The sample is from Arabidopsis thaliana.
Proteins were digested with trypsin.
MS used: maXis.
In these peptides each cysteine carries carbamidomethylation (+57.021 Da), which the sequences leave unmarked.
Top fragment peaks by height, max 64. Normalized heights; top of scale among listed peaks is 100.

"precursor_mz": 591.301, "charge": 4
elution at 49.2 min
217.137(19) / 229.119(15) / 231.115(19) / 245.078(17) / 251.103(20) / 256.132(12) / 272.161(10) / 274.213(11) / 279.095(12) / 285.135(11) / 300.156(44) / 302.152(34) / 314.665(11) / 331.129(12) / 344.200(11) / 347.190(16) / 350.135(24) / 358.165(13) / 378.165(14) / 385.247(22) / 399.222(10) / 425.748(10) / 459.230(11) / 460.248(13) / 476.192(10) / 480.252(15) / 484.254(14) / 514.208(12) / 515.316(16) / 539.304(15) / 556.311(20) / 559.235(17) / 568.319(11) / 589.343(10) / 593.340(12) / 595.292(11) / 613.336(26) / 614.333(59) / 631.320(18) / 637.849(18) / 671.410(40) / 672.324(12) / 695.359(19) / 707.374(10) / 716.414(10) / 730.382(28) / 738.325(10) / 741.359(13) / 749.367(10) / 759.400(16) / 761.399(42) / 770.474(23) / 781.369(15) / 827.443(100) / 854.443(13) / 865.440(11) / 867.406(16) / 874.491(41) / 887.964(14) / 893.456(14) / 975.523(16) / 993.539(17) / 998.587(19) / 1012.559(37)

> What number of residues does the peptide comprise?
The peptide has 21 residues.

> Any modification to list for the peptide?
No.

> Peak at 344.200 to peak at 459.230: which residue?
The spacing of 115.030 matches aspartate (D), whose residue mass is 115.027.

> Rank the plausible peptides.
VMIDESNLADYVGKPVFHAEK
Confidence in the match: secure

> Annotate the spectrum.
[(827.443, "y7"), (300.156, "LAD internal"), (1012.559, "y9"), (730.382, "y6"), (350.135, "ADY internal"), (556.311, "y10++"), (695.359, "y12++"), (231.115, "b2"), (637.849, "y11++"), (631.320, "y5"), (347.190, "y3"), (378.165, "DYV internal"), (887.964, "y16++"), (484.254, "y4"), (344.200, "b3"), (459.230, "b4")]

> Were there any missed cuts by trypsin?
No, none.

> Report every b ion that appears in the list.
b2, b3 and b4.